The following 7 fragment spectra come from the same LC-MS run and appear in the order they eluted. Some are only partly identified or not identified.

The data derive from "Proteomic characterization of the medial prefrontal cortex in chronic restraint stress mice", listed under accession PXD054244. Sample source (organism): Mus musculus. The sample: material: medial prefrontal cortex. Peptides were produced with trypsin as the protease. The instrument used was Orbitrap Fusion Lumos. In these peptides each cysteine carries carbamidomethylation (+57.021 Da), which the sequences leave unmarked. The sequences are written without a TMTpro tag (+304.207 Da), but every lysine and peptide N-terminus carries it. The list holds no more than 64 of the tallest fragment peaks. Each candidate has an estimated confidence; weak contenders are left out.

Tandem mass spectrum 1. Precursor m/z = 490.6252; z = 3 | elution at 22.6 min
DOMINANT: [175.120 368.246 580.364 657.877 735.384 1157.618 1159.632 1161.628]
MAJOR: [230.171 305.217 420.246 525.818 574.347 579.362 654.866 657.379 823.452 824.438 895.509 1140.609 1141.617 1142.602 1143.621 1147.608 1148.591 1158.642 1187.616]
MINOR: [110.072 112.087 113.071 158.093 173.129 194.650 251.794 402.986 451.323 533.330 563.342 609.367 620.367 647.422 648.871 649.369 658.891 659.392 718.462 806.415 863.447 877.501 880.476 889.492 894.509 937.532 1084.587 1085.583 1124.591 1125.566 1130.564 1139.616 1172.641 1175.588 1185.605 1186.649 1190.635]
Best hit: DLSDAGKR (99%)
PTMs: only the fixed ones | Formula: C50[13C]14H110N14[15N]4O20
Interpreted peaks:
- immonium R-NH3, 112.087
- y1-NH3+, 158.093
- y1+, 175.120
- intact tag, 305.217
- y4++, 368.246
- b1+, 420.246
- y7++, 525.818
- b2+, 533.330
- b3+, 620.367
- y3-NH3+, 647.422
- y4-NH3+, 718.462
- b4+, 735.384
- b5+, 806.415
- b6+, 863.447
- y6+, 937.532

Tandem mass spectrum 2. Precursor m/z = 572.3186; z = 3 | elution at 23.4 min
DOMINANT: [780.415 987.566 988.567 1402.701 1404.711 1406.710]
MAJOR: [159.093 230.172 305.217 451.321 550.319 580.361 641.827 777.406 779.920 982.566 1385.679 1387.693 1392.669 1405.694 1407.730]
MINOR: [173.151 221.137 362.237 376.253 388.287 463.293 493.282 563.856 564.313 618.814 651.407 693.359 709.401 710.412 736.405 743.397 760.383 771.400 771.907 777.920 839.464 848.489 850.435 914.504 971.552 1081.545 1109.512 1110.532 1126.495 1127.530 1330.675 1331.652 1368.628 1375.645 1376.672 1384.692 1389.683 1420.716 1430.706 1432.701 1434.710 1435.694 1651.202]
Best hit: ASSWNREEK (90%)
PTMs: only the fixed ones | Formula: C62[13C]14H121N17[15N]4O23
Interpreted peaks:
- immonium W, 159.093
- intact tag, 305.217
- b1+, 376.253
- y1+, 451.321
- b2+, 463.293
- b3+, 550.319
- y2+, 580.361
- y3+, 709.401
- b4+, 736.405
- y4-NH3+, 848.489
- b5+, 850.435

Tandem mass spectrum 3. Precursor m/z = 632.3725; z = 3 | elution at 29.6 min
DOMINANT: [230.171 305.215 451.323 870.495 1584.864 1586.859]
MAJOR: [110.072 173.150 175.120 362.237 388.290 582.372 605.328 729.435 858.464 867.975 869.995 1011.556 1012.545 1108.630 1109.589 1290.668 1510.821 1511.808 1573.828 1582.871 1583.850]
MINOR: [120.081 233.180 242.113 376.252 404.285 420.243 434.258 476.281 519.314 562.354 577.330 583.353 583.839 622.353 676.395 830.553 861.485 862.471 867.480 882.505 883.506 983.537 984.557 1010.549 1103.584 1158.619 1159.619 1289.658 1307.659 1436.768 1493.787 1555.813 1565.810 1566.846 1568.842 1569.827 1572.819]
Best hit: GNEKEFMK (99%)
PTMs: only the fixed ones | Formula: C66[13C]21H142N14[15N]6O23S
Interpreted peaks:
- immonium F, 120.081
- intact tag, 305.215
- b1+, 362.237
- y1+, 451.323
- b2+, 476.281
- b4++, 519.314
- a3+, 577.330
- y2+, 582.372
- b5++, 583.839
- b3+, 605.328
- y3+, 729.435
- y4+, 858.464

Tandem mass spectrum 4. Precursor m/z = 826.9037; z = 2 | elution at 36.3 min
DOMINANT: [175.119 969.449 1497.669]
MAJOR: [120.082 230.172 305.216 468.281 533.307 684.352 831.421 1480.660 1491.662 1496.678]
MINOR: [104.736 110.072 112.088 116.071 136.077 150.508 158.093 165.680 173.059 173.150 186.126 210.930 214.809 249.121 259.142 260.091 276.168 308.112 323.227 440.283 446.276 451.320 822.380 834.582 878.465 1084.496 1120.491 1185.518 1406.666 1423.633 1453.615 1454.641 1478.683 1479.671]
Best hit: YTDFCESGLTR (99%)
PTMs: only the fixed ones | Formula: C65[13C]7H110N16[15N]2O24S
Interpreted peaks:
- immonium R-NH3, 112.088
- immonium F, 120.082
- immonium Y, 136.077
- y1-NH3+, 158.093
- y1+, 175.119
- y2-NH3+, 259.142
- y2+, 276.168
- intact tag, 305.216
- a1+, 440.283
- y4+, 446.276
- b1+, 468.281
- y5+, 533.307
- b3+, 684.352
- y7+, 822.380
- b4+, 831.421
- y8+, 969.449
- b6+, 1120.491
- y10+, 1185.518
- b10+, 1478.683

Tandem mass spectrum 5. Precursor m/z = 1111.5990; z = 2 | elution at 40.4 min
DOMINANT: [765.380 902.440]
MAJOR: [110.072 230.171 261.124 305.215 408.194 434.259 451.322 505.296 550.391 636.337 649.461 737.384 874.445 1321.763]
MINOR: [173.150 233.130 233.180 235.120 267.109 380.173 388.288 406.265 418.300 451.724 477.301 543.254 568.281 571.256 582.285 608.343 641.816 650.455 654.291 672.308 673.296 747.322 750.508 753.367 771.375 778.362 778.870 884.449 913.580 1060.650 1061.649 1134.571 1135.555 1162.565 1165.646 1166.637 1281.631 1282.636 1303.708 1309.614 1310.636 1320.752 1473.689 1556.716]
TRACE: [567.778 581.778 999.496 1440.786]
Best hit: EAMEHPYFYTVVK (99%)
PTMs: only the fixed ones | Formula: C92[13C]14H158N18[15N]4O27S
Interpreted peaks:
- immonium H, 110.072
- int PY-CO, 233.130
- int HP, 235.120
- int PY, 261.124
- int EH, 267.109
- intact tag, 305.215
- a1+, 406.265
- int PYF, 408.194
- b1+, 434.259
- y1+, 451.322
- a2+, 477.301
- b2+, 505.296
- y2+, 550.391
- int PYFY, 571.256
- b7++, 581.778
- b7++ iso1, 582.285
- a3+, 608.343
- b3+, 636.337
- y3+, 649.461
- int PYFYT, 672.308
- a4+, 737.384
- y4+, 750.508
- b4+, 765.380
- int PYFYTV, 771.375
- b10-H2O++, 778.362
- b10-H2O++ iso1, 778.870
- a5+, 874.445
- b5+, 902.440
- y5+, 913.580
- b6+, 999.496
- y6+, 1060.650
- y6+ iso1, 1061.649
- b7+, 1162.565
- a8+, 1281.631
- a8+ iso1, 1282.636
- b8+, 1309.614
- y8+, 1320.752
- y8+ iso1, 1321.763
- y9-NH3+, 1440.786

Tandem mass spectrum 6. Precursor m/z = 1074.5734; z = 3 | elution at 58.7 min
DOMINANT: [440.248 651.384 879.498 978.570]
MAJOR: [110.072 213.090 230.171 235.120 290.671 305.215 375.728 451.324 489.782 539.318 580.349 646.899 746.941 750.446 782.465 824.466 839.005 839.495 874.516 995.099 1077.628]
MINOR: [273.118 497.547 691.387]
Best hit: FQAVEVVLTQLAPHTPHETWSGQVVGS (60%) / other (40%)
Interpreted peaks:
- immonium H, 110.072
- intact tag, 305.215
- b2+, 580.349
- b3+, 651.384
- b4+, 750.446
- b5+, 879.498
- b6+, 978.570
- b7+, 1077.628

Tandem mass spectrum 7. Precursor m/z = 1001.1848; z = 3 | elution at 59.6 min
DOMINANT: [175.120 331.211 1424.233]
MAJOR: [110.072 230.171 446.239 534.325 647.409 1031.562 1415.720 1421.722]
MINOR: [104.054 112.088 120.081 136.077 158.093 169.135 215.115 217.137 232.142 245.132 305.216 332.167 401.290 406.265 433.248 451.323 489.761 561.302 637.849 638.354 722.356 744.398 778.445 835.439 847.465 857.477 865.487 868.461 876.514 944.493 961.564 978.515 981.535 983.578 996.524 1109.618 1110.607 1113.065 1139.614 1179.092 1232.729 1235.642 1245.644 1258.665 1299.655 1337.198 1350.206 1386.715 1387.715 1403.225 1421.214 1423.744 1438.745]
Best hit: TQLMSMLMMNLESRPVIFEDVGR (99%)
PTMs: only the fixed ones | Formula: C123[13C]7H218N32[15N]2O38S4
Interpreted peaks:
- immonium M, 104.054
- immonium R-NH3, 112.088
- immonium F, 120.081
- y1-NH3+, 158.093
- y1+, 175.120
- y2-NH3+, 215.115
- int LM-CO, 217.137
- y2+, 232.142
- int LM, 245.132
- intact tag, 305.216
- y3+, 331.211
- int LMS, 332.167
- b1+, 406.265
- y4+, 446.239
- b2+, 534.325
- y11++, 637.849
- y11++ iso1, 638.354
- b3+, 647.409
- y6+, 722.356
- b4+, 778.445
- y7+, 835.439
- b5-H2O+, 847.465
- b5+, 865.487
- b6-H2O+, 978.515
- b6+, 996.524
- y9+, 1031.562
- b7+, 1109.618
- y12-NH3+, 1386.715
- y12-NH3+ iso1, 1387.715